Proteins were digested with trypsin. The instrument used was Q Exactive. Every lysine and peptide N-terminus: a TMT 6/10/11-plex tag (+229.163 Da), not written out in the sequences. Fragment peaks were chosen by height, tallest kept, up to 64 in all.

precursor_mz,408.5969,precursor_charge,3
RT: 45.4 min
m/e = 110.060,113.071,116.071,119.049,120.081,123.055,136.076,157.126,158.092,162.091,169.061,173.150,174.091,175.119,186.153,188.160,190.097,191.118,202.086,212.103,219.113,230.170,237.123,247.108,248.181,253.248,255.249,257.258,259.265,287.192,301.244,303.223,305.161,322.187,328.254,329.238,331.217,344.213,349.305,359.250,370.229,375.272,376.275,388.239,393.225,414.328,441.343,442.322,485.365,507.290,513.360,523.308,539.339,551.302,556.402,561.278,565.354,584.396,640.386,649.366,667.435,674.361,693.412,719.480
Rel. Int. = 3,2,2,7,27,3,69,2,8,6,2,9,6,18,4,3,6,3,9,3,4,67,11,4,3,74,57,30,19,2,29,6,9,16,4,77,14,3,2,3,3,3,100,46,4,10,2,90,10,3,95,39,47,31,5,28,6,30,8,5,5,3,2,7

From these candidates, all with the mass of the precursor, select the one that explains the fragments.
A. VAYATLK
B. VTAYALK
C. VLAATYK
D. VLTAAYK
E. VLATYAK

Option C.

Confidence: 99%
Peak labels: 136.08 (Imm-Y), 230.17 (whole tag), 301.24 (a1), 329.24 (b1), 359.25 (y1-NH3), 376.28 (y1), 414.33 (a2), 442.32 (b2), 485.37 (a3), 513.36 (b3), 539.34 (y2), 556.40 (a4), 584.40 (b4), 640.39 (y3), 667.44 (b5-H2O), 693.41 (y4-H2O)